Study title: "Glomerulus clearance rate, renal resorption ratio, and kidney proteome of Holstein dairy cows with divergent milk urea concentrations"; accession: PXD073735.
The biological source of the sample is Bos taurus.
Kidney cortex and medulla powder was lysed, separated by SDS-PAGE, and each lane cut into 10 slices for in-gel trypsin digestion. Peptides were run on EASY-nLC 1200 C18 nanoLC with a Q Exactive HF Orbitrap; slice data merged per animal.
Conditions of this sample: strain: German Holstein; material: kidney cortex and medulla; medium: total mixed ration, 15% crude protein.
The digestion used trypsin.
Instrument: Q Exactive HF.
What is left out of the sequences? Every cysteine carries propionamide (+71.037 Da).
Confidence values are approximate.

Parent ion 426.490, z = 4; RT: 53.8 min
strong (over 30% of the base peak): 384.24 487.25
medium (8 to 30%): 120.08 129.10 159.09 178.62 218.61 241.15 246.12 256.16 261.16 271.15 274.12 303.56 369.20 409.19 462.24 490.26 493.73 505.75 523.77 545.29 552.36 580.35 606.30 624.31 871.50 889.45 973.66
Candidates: {"NRIPVLSWIHPENK": "near certain"}
Modified residues: none
Monoisotopic mass: 1701.9315 Da
Share of listed intensity explained: 70%
Cleavages seen: 10 of 13
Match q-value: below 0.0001
Source protein: Myotubularin (MTM1, A6QLT4)
Location: 223-236
Matched peaks: 129.10 y1-H2O; 159.09 imm W; 241.15 b4^2; 246.12 internal SW-CO; 261.16 y2; 271.15 b2; 274.12 internal SW; 369.20 y6^2; 384.24 b3; 462.24 y7^2; 487.25 y4; 505.75 y8^2; 552.36 a5; 580.35 b5; 606.30 y5-H2O; 624.31 y5